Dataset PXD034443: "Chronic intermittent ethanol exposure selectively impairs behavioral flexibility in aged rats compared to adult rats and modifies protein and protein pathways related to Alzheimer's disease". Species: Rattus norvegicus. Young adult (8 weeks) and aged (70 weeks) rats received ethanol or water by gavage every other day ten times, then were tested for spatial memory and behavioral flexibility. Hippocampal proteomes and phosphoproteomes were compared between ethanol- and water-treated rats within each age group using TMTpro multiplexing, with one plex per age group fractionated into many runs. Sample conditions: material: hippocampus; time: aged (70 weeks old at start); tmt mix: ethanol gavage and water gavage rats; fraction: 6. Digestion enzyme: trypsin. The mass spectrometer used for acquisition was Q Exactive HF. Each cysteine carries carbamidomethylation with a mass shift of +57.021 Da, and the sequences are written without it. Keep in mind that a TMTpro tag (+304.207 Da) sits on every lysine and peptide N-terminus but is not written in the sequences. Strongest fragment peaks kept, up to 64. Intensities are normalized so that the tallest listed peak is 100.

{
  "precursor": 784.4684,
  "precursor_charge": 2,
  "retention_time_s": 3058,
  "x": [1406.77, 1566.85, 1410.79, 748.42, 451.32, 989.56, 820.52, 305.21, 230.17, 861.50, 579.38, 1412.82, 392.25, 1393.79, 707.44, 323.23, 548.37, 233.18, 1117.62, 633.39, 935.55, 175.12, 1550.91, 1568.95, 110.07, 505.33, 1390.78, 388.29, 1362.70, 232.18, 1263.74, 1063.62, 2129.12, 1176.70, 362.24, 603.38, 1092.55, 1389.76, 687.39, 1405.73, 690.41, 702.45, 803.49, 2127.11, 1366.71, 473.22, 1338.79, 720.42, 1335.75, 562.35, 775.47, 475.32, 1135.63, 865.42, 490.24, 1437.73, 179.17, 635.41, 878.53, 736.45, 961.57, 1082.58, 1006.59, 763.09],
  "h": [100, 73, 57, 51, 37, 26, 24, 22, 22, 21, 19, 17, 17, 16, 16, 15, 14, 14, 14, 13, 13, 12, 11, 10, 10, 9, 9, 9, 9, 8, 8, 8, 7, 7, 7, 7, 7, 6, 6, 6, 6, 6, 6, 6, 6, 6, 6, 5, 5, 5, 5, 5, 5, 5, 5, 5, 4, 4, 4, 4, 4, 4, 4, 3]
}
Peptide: SLQDLQQK
Posterior probability: 0.99
Mods: only the fixed ones
Calculated monoisotopic mass: 1566.9227 Da
Matched intensity: 36%
Backbone bonds with an ion: 7 of 7
Order not fixed by the main ion series: none
Annotated peaks: cleaved tag 305.21, b(1) 392.25, y(1) 451.32, b(2) 505.33, y(2)-NH3 562.35, y(2) 579.38, b(3) 633.39, y(3)-NH3 690.41, y(3) 707.44, a(4) 720.42, b(4) 748.42, y(4)-NH3 803.49, y(4) 820.52, b(5) 861.50, y(5) 935.55, a(6) 961.57, b(6) 989.56, b(7) 1117.62, y(7) 1176.70